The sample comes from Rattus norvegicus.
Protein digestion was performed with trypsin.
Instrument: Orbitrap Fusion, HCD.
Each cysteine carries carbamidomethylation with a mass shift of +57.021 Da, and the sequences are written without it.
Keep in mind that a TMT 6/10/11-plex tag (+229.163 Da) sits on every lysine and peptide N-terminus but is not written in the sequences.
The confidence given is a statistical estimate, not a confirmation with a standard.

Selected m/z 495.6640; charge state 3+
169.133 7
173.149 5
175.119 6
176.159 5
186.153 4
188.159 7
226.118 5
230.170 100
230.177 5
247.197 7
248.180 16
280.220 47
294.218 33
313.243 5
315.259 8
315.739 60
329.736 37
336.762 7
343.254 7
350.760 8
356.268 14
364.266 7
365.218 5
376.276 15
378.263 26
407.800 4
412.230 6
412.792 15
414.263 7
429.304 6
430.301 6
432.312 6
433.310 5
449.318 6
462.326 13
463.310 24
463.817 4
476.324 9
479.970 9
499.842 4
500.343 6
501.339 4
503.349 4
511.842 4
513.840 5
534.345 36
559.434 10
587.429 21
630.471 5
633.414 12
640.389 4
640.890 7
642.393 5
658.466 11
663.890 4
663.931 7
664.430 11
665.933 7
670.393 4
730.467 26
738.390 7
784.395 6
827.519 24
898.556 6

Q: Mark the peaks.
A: 376.276 y1 +K | 463.310 y2 +S | 534.345 y3 +A | 633.414 y4 +V | 730.467 y5 +P | 827.519 y6 +P | 414.263 y6²⁺ | 898.556 y7 +A | 587.429 b1 +K | 294.218 b1²⁺ | 658.466 b2 +A | 329.736 b2²⁺ | 378.263 b3²⁺ +P | 476.324 b5²⁺ +PV | 511.842 b6²⁺ +A | 559.434 a1 | 630.471 a2 | 365.218 APPV internal | 230.170 intact tag

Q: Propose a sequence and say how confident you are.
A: KAPPVASK
Certainty: confident

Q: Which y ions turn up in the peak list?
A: y1, y2, y3, y4, y5, y6 and y7.

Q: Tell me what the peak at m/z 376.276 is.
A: m/z 376.276 = y1; the last residue (K), charge 1+.